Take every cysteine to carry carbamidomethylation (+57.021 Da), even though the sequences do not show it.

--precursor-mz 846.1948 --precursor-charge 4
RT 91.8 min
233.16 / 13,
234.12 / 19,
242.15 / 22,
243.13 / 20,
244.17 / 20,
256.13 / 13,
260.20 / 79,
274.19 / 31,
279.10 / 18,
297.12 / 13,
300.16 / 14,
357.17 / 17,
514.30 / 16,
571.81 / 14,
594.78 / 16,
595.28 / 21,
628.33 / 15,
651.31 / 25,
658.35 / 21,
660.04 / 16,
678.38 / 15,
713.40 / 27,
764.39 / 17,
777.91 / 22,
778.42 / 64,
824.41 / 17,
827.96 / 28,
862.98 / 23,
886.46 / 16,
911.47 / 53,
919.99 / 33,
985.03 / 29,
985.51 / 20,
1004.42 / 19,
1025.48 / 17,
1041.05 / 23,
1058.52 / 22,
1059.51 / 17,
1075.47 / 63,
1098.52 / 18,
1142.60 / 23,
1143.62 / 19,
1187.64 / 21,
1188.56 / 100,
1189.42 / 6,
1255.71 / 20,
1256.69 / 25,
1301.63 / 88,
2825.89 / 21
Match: YDLDRPDEALLLENAVEAVLDQGLRTPDIK
Match probability: 0.90
Modified residues: none
Monoisotopic mass: 3380.7464 Da
Precursor mass error: +1.1 ppm
Explained intensity: 51%
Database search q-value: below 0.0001
Protein match: 3-isopropylmalate dehydrogenase (IPMDH, B7G1X8)
Organism: Phaeodactylum tricornutum
Residues the ladder does not order: Y1-D2, L3-E8, L12-E13, A15-V16, A18-V19, Q22-D28, I29-K30
Labelled peaks: 260.20 [y2], 514.30 [y9++], 1142.60 [y10], 571.81 [y10++], 1255.71 [y11], 713.40 [y13++], 777.91 [y14++], 862.98 [y16++], 919.99 [y17++], 1041.05 [y19++], 279.10 [b2], 1004.42 [b8], 1075.47 [b9], 1188.56 [b10], 594.78 [b10++], 1301.63 [b11], 243.13 [LE internal], 300.16 [AVE internal], 357.17 [LEN internal], 595.28 [b10++ 13C]

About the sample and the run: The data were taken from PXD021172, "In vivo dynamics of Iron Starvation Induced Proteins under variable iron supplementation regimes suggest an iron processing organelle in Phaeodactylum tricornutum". Taxonomy: Phaeodactylum tricornutum. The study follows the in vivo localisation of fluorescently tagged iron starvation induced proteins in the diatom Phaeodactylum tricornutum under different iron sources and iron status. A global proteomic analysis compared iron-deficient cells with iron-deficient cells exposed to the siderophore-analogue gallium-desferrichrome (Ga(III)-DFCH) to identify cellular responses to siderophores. Recorded for this sample: material: cells. The protein sample was treated with trypsin for digestion. The measurements were made on Q Exactive Plus.